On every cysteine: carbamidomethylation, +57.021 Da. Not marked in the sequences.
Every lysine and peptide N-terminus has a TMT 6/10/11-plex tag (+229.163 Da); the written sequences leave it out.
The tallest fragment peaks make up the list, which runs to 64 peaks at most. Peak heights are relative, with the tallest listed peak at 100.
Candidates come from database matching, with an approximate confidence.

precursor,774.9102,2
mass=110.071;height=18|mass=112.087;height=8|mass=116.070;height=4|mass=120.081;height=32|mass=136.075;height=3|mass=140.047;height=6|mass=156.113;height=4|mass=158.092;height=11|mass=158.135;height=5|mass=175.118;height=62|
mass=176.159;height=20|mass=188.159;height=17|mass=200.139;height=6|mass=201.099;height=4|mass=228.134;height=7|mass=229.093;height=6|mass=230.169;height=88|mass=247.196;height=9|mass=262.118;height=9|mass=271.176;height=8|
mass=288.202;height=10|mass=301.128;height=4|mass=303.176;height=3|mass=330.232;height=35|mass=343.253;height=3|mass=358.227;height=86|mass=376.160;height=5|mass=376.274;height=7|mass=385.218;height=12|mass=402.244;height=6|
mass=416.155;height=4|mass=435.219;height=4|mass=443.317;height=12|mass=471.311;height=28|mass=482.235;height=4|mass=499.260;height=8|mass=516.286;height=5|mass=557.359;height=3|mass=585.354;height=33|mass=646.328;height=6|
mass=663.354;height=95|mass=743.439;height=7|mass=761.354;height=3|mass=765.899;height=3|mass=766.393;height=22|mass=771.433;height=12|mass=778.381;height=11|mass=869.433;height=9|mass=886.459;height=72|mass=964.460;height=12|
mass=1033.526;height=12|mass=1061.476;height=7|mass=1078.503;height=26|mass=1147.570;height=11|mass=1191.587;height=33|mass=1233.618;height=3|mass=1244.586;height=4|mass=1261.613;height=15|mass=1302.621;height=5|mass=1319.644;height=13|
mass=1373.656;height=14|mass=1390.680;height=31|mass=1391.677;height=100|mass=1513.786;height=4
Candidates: {"QINWDFNNIR": "99%"}
Mods: only the fixed ones
Precursor mass error: +0.7 ppm
Explained intensity: 76%
Bonds covered: 9 of 9
Protein: Ars2/serrate-like protein (NEMVEDRAFT_v1g239938, A7RQB5)
Location: 756-765
Observed mass: 1547.806 Da
Order not shown by the fragments: none
Peak labels:
m/z 112.087: Imm-R-NH3
m/z 120.081: Imm-F
m/z 158.092: y1-NH3+
m/z 175.118: y1+
m/z 200.139: int. IN-CO
m/z 201.099: int. NN-CO
m/z 228.134: int. IN
m/z 229.093: int. NN
m/z 230.169: cleaved tag
m/z 262.118: int. FN
m/z 271.176: y2-NH3+
m/z 288.202: y2+
m/z 301.128: int. NW
m/z 330.232: a1+
m/z 358.227: b1+
m/z 376.160: int. FNN
m/z 385.218: y3-NH3+
m/z 402.244: y3+
m/z 416.155: int. NWD
m/z 443.317: a2+
m/z 471.311: b2+
m/z 499.260: y4-NH3+
m/z 516.286: y4+
m/z 557.359: a3+
m/z 585.354: b3+
m/z 646.328: y5-NH3+
m/z 663.354: y5+
m/z 743.439: a4+
m/z 761.354: y6-NH3+
m/z 765.899: precursor-H2O++
m/z 766.393: precursor-NH3++
m/z 771.433: b4+
m/z 778.381: y6+
m/z 869.433: b5-NH3+
m/z 886.459: b5+
m/z 964.460: y7+
m/z 1033.526: b6+
m/z 1061.476: y8-NH3+
m/z 1078.503: y8+
m/z 1147.570: b7+
m/z 1191.587: y9+
m/z 1233.618: a8+
m/z 1244.586: b8-NH3+
m/z 1261.613: b8+

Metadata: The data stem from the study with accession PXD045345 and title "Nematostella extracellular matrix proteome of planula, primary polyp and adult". The sample comes from Nematostella vectensis. Sample details: material: decellularized mesoglea (extracellular matrix). The proteins were cleaved with trypsin. Instrument = Q Exactive.